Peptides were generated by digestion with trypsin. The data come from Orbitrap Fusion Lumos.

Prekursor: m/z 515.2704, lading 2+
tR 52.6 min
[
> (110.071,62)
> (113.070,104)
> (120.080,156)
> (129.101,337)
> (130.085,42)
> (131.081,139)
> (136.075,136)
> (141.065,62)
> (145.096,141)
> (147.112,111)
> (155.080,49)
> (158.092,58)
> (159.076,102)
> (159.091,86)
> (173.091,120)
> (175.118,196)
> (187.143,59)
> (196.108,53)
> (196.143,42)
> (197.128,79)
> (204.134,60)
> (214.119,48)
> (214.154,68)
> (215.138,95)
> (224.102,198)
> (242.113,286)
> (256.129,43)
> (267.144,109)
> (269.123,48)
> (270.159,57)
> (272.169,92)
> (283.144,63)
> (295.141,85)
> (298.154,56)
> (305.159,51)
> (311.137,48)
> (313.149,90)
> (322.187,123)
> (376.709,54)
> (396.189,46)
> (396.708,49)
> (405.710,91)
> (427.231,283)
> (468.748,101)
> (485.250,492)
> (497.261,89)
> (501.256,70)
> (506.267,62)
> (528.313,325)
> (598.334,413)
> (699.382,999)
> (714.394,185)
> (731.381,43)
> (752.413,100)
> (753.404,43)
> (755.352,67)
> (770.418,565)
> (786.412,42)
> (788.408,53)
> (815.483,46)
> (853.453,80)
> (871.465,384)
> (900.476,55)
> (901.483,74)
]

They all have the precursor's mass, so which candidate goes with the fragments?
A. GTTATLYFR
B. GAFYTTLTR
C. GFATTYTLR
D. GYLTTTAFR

GTTATLYFR, candidate A.

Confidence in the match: firm, 99%
Peak labels: 120.080 (imm(F)), 131.081 (a2), 136.075 (imm(Y)), 141.065 (b2-H2O), 145.096 (internal-TA-CO), 155.080 (internal-TA-H2O), 158.092 (y1-NH3), 159.076 (b2), 173.091 (internal-TA), 175.118 (y1), 187.143 (internal-TL-CO), 197.128 (internal-TL-H2O), 215.138 (internal-TL), 242.113 (b3-H2O), 283.144 (internal-YF-CO), 305.159 (y2-NH3), 311.137 (internal-YF), 313.149 (b4-H2O), 322.187 (y2), 376.709 (y6-H2O++), 427.231 (y7-H2O++), 485.250 (y3), 506.267 (precursor-H2O++), 598.334 (y4), 699.382 (y5), 752.413 (y6-H2O), 770.418 (y6), 853.453 (y7-H2O), 871.465 (y7)